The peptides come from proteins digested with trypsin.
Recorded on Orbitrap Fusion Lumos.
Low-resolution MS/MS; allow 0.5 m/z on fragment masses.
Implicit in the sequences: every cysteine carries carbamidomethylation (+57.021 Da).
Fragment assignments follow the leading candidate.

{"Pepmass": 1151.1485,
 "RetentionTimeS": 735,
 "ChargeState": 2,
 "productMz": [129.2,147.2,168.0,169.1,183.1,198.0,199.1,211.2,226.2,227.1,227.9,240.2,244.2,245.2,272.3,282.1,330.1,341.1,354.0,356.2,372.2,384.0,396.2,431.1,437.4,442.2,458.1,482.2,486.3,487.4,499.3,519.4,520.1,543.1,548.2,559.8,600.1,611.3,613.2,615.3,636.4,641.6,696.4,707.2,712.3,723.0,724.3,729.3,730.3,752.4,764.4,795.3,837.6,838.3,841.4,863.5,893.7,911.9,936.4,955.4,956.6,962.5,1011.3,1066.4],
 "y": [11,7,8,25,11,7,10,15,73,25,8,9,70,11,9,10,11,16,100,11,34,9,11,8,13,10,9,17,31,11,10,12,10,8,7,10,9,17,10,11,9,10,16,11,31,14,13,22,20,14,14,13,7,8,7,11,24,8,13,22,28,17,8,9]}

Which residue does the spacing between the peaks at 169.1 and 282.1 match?
That is a gap of 113.0, so it matches leucine or isoleucine (L/I) (residue mass 113.1).

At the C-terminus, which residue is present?
Lysine [K].

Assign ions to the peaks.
{"147.2": "y1", "244.2": "y2", "372.2": "y4", "519.4": "y5", "729.3": "y7", "955.4": "y9", "543.1": "y10²⁺", "169.1": "b2", "282.1": "b3", "129.2": "y1-H2O", "226.2": "y2-H2O", "354.0": "y4-H2O", "615.3": "y6-NH3", "712.3": "y7-NH3", "841.4": "y8-NH3"}

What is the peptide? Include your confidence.
APIPQKQEILVEPEPLFGAPK
Confidence: 0.98

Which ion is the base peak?
At m/z 354.0: y4-H2O, corresponding to the last 4 residues (GAPK), charge 1+ after loss of water.

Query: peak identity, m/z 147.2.
Ion y1 is the peak at m/z 147.2: the last residue (K), charge 1+.

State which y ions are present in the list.
y1, y2, y4, y5, y7, y9 and y10.